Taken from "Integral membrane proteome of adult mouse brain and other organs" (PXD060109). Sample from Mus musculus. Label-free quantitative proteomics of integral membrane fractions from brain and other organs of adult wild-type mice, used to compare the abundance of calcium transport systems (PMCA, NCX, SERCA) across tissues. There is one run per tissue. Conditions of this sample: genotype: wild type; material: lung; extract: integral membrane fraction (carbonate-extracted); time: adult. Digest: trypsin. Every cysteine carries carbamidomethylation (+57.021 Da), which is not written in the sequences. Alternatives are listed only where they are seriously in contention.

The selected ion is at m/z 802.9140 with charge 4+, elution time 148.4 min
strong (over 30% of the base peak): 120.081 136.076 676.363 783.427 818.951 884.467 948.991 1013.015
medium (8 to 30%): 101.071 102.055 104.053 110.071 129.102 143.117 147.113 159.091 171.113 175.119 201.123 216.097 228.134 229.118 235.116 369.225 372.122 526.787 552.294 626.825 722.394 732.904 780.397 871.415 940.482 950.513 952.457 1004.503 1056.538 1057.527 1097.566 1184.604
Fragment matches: y1 +R 175.119; y3 +PP 369.225; y8^2 526.787; y10^2 +AE 626.825; y11^2 +V 676.363; y12^2 +I 732.904; y13^2 +T 783.427; y14^2 +A 818.951; y15^2 +M 884.467; y16^2 +E 948.991; y17^2 +Q 1013.015; y18^2 +S 1056.538; b2 +GI 171.113; b7 722.394; b9 +LD 950.513; b10 +F 1097.566; b11 +S 1184.604; y16-NH3^2 940.482; y17-NH3^2 1004.503; a2 143.117; int. LD-CO 201.123; int. SQ 216.097; int. IN 228.134; int. LD 229.118; int. PH 235.116; int. PHAFV 552.294; immonium Q 101.071; immonium E 102.055; immonium M 104.053; immonium H 110.071; immonium F 120.081; immonium W 159.091
Candidate: GIPHAFVLDFSQEMATIVAEWINNRPPR [firm, 99%]
Mods: none; Calculated mass: 3207.6288 Da; Precursor error: -0.6 ppm; Intensity explained: 84%; Cleavages seen: 15 of 27; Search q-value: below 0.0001; Protein match: Lipid droplet-associated hydrolase (Ldah, Q8BVA5); Location: 298-325; Protein's organism: Mus musculus; Measured neutral mass: 3207.627 Da